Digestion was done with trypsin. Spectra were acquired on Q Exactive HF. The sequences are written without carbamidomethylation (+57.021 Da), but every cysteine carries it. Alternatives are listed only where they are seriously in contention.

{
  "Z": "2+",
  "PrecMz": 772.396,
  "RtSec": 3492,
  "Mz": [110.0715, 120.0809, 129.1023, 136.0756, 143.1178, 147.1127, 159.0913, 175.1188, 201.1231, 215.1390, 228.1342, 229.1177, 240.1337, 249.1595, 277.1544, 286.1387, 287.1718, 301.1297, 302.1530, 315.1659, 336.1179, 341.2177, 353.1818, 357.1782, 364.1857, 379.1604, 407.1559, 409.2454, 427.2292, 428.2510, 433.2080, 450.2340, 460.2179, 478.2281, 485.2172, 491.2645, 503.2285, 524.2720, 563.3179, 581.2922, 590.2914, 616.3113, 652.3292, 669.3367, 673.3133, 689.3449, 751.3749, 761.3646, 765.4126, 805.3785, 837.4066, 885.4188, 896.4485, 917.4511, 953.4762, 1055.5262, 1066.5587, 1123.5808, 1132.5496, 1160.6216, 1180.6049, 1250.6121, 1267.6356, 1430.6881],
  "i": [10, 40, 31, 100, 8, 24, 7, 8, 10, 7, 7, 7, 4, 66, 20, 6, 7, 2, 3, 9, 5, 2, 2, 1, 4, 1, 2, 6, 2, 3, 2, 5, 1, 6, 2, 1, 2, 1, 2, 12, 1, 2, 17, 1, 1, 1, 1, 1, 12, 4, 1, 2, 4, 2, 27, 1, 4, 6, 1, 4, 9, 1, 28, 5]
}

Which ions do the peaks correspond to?
147.1127,y_1 +K
409.2454,y_3 +YV
524.2720,y_4 +D
581.2922,y_5 +G
652.3292,y_6 +A
765.4126,y_7 +L
896.4485,y_8 +M
953.4762,y_9 +G
1066.5587,y_10 +L
1123.5808,y_11 +G
1180.6049,y_12 +G
1267.6356,y_13 +S
1430.6881,y_14 +Y
277.1544,b_2 +IY
364.1857,b_3 +S
478.2281,b_5 +GG
129.1023,y_1-H2O
1250.6121,y_13-NH3
460.2179,b_5-H2O
761.3646,b_8-H2O
249.1595,a_2
450.2340,a_5
228.1342,int GGL
302.1530,int LGM
315.1659,int SGGL
336.1179,int GDY
357.1782,int LAGD
407.1559,int AGDY
136.0756,imm(Y)

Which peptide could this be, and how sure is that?
IYSGGLGMLAGDYVK, firm, 99%

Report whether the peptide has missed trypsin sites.
Count: 0.

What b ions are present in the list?
b2, b3 and b5.